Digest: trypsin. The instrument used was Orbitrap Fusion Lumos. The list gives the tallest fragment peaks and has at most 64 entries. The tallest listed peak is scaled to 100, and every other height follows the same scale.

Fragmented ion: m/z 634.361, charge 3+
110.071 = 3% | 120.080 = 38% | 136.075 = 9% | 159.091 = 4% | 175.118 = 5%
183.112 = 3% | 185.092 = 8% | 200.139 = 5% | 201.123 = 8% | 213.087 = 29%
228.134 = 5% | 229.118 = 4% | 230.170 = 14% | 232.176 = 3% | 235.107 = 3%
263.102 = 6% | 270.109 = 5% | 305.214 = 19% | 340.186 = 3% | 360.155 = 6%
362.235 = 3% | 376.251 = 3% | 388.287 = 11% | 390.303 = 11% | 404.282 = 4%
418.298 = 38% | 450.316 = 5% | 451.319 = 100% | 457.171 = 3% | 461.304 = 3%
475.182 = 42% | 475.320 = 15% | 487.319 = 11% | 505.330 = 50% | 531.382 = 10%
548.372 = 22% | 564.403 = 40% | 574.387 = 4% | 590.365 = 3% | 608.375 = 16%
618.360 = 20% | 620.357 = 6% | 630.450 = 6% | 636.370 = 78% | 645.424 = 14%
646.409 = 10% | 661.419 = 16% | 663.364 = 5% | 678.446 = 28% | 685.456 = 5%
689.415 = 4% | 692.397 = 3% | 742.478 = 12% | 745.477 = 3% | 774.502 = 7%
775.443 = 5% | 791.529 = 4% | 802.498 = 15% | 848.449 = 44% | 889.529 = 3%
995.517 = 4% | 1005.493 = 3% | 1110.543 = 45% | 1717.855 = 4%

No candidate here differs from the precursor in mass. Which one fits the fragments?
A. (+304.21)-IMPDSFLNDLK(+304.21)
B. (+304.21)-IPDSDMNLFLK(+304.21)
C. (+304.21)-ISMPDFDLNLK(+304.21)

(C)
Series b and y, matched ions: 5 for A, 3 for B and 10 for C.

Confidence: 0.99
Explained peaks: 451.32 -> y1, 564.40 -> y2, 678.45 -> y3, 791.53 -> y4, 418.30 -> b1, 505.33 -> b2, 636.37 -> b3, 848.45 -> b5, 995.52 -> b6, 1110.54 -> b7, 661.42 -> y3-NH3, 774.50 -> y4-NH3, 889.53 -> y5-NH3, 487.32 -> b2-H2O, 618.36 -> b3-H2O, 390.30 -> a1, 608.38 -> a3, 185.09 -> internal PD-CO, 200.14 -> internal LN-CO, 201.12 -> internal DL-CO, 213.09 -> internal PD, 228.13 -> internal LN, 229.12 -> internal DL, 235.11 -> internal DF-CO, 263.10 -> internal DF, 360.16 -> internal PDF, 475.18 -> internal PDFD, 120.08 -> imm(F), 305.21 -> tag ion